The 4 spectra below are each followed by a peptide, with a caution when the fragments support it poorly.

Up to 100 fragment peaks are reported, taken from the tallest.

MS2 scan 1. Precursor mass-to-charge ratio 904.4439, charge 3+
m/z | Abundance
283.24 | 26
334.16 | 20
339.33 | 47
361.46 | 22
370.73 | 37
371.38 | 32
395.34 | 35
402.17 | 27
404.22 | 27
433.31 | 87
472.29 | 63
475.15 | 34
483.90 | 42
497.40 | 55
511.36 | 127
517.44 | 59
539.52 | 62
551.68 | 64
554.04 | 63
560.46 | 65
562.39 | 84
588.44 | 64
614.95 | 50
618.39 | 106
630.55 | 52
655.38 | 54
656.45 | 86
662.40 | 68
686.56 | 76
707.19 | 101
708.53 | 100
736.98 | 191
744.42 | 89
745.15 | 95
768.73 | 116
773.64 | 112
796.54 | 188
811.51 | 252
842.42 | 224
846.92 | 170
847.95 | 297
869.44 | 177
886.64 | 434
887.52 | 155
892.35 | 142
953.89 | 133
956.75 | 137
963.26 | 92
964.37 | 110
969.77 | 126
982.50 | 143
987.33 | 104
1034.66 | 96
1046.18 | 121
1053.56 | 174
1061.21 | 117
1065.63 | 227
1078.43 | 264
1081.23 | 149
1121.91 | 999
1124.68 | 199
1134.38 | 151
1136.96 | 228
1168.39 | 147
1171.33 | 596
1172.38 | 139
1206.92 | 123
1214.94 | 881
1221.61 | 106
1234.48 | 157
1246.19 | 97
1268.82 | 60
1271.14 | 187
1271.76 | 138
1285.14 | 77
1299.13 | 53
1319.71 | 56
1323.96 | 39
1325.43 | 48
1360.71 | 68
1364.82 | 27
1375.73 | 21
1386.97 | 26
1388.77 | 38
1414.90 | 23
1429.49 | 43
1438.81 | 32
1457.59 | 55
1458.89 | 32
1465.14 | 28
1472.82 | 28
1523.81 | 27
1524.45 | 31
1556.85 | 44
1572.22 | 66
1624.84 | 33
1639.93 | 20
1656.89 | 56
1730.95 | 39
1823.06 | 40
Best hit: NMITGAAQMDGGILVVSAADGPMPQTR(+10.01)
How sure: possible
Fragment annotation:
| m/z | ion |
|---|---|
| 511.36 | y4 |
| 588.44 | b6 |
| 736.98 | b15^2 |
| 796.54 | y7 |
| 811.51 | y16^2 |
| 963.26 | y19^2 |
| 982.50 | y9 |
| 987.33 | b21^2 |
| 1053.56 | y10 |
| 1221.61 | y12-H2O |
| 1299.13 | y26^2 |
| 1472.82 | b15 |

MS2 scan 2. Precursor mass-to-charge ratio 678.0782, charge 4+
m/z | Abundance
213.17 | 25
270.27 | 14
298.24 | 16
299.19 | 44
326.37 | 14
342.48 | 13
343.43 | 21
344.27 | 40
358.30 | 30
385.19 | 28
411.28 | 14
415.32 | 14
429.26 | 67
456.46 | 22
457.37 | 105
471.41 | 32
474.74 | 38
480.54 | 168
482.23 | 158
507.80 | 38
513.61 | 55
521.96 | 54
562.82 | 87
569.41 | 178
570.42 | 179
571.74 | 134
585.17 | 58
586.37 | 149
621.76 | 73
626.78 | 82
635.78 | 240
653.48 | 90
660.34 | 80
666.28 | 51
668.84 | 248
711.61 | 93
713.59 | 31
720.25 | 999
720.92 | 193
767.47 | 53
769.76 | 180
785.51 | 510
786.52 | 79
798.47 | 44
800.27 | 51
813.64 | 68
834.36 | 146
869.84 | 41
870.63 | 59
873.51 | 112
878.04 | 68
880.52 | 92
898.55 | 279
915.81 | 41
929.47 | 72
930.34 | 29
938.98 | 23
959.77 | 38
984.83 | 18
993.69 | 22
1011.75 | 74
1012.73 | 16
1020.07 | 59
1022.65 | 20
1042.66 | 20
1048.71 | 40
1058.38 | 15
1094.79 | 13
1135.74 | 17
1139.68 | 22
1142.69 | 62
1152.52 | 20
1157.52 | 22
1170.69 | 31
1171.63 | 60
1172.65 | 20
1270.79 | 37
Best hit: IEHDTFGEIEVPADK(+8.01)YWGAQTER(+10.01)
How sure: confident
Fragment annotation:
| m/z | ion |
|---|---|
| 429.26 | y7^2 |
| 586.37 | b10^2 |
| 626.78 | b11-H2O^2 |
| 635.78 | b11^2 |
| 720.25 | y12^2 or b13^2 |
| 769.76 | y13^2 |
| 800.27 | b7 |
| 834.36 | y14^2 |
| 929.47 | b8 |
| 930.34 | b8 isotope |
| 1020.07 | b17^2 |
| 1042.66 | b9 |
| 1171.63 | b10 |
| 1172.65 | b10 isotope |
| 1270.79 | b11 |

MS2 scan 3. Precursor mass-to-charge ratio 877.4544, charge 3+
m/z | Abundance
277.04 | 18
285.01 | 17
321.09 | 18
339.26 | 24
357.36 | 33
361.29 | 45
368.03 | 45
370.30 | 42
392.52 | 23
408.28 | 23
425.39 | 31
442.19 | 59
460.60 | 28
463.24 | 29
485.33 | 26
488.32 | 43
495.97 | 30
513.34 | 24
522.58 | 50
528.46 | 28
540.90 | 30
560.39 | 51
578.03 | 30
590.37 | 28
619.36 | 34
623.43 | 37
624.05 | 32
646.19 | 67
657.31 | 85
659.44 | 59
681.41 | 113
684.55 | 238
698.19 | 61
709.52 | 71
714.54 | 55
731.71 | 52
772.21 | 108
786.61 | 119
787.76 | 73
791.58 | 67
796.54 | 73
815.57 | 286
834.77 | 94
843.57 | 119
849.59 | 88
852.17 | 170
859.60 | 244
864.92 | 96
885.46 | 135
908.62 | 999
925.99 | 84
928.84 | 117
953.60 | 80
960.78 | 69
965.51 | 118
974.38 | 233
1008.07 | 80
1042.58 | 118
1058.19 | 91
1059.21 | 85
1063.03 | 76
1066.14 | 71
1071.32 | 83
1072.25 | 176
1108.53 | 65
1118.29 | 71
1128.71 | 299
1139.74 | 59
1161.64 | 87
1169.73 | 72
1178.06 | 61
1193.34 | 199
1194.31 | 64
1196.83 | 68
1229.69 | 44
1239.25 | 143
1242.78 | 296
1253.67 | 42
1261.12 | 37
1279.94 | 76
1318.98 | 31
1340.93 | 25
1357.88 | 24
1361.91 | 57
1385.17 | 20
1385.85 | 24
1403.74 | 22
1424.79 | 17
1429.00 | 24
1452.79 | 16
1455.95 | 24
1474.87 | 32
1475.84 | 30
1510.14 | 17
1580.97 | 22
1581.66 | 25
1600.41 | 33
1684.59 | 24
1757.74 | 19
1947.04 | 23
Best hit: SGRD(+57.02)ALEVFEEAINNIMPVLEVK
How sure: possible
Close rivals: SGRDALE(+57.02)VFEEAINNIMPVLEVK [unlikely]
The peaks do not settle the modification site.
Fragment annotation, assuming the first:
| m/z | ion |
|---|---|
| 357.36 | y3-H2O |
| 408.28 | y7^2 |
| 488.32 | y4 |
| 657.31 | b6 |
| 681.41 | b12^2 |
| 684.55 | y6 |
| 815.57 | y7 |
| 852.17 | b15^2 |
| 864.92 | y15-H2O^2 or y15-NH3^2 |
| 885.46 | b8 |
| 908.62 | b16^2 |
| 928.84 | y8 |
| 974.38 | b17^2 |
| 1042.58 | y9 |
| 1072.25 | b19^2 |
| 1128.71 | b20^2 |
| 1139.74 | y10-NH3 |
| 1161.64 | b10 |
| 1193.34 | b21^2 |
| 1242.78 | b22^2 |
| 1340.93 | y12 |
| 1361.91 | b12 |
| 1474.87 | b13 |
| 1475.84 | b13 isotope |
| 1947.04 | b17 |

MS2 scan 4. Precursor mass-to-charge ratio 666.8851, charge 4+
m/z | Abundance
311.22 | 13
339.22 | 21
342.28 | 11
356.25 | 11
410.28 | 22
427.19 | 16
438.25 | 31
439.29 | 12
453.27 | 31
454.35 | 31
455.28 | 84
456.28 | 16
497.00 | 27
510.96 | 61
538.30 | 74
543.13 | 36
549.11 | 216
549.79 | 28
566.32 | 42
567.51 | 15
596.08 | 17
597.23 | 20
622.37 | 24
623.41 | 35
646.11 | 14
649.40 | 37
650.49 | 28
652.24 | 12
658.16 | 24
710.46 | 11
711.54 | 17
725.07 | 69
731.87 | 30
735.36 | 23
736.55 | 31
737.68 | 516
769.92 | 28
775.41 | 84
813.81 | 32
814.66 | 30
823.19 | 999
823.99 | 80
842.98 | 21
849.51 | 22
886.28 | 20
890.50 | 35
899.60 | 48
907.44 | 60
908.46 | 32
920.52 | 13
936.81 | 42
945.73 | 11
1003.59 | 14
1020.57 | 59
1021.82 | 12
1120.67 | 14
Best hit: VGNALPLQNIPVGTVVH(+57.02)NIELKPGK
How sure: unlikely
Close rivals: VGNALPLQNIPVGTVVHNIE(+57.02)LKPGK [unlikely]; VGNALPLQNIPVGTVVHNIELK(+57.02)PGK [unlikely]
The peaks do not settle the modification site.
Fragment annotation, assuming the first:
| m/z | ion |
|---|---|
| 438.25 | b5-NH3 |
| 439.29 | b5-NH3 isotope |
| 455.28 | b5 |
| 456.28 | b5 isotope |
| 549.11 | y15^3 |
| 725.07 | y13^2 |
| 737.68 | b15^2 or y20^3 |
| 775.41 | b8-H2O or y21^3 |
| 823.19 | y15^2 |
| 890.50 | b9-NH3 |
| 907.44 | b9 |
| 908.46 | b9 isotope |
| 936.81 | y17^2 |
| 1020.57 | b10 |

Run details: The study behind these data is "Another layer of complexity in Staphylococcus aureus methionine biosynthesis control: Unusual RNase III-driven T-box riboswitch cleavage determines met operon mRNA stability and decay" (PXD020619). Taxonomy: Staphylococcus aureus subsp. aureus str. Newman. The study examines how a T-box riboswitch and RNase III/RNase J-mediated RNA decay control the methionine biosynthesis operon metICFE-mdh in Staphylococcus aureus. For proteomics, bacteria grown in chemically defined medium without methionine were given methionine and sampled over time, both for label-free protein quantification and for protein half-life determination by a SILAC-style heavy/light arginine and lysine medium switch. The proteins were cleaved with trypsin. Fragment masses are of low resolution, good to about 0.5 m/z.